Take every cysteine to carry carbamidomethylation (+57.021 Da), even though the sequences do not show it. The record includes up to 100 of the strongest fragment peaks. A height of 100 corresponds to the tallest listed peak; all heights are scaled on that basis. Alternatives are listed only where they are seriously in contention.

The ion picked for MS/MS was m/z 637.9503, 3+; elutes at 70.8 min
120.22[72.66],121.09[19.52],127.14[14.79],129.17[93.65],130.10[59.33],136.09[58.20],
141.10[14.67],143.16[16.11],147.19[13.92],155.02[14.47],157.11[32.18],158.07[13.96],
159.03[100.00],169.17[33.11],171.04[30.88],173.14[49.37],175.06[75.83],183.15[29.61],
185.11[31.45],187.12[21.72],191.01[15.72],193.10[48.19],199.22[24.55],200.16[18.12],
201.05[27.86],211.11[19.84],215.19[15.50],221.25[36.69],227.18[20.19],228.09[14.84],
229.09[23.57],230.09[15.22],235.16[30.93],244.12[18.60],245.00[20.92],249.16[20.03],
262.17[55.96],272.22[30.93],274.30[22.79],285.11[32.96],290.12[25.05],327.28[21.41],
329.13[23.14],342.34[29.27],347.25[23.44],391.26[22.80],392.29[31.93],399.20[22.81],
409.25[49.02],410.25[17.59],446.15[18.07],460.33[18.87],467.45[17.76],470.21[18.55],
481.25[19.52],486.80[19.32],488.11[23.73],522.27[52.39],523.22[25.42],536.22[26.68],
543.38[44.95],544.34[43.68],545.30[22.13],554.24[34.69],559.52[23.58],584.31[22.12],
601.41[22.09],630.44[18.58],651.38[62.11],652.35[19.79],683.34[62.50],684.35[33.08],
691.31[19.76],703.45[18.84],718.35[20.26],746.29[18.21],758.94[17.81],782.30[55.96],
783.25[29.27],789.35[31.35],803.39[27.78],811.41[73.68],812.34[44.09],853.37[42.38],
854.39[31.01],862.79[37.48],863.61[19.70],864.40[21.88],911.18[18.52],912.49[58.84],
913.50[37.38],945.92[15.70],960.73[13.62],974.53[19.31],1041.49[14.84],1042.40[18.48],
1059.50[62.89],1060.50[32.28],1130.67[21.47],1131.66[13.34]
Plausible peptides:
1. M(+15.99)HGPDEVAFTCELFSR (99%)
Molecular formula: C82H122N22O27S2
Theoretical neutral mass: 1910.8291 Da
Explained intensity: 38%
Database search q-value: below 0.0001
Source protein: Malate synthase G (glcB, I7FMS9)
Organism: Mycolicibacterium smegmatis
Assignments:
  120.22 imm F
  143.16 b2²⁺
  157.11 y1-H2O
  175.06 y1
  244.12 y2-H2O
  262.17 y2
  285.11 b2
  391.26 y3-H2O
  409.25 y3
  410.25 y3 M+1
  522.27 y4
  536.22 b5-H2O
  554.24 b5
  651.38 y5
  652.35 y5 M+1
  683.34 b6
  684.35 b6 M+1
  782.30 b7
  783.25 b7 M+1
  811.41 y6
  812.34 y6 M+1
  853.37 b8
  912.49 y7
  913.50 y7 M+1
  1059.50 y8
  1060.50 y8 M+1
  1130.67 y9
  1131.66 y9 M+1

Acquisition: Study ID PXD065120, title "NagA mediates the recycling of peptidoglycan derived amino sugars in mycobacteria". This one is from Mycolicibacterium smegmatis. Conditions of this sample: material: whole cells; medium: Middlebrook 7H9; time: mid-exponential phase (OD600 0.8); genotype: wild type. The digest was prepared with trypsin. Spectra were acquired on Orbitrap Fusion. Fragment m/z values are accurate only to about 0.5.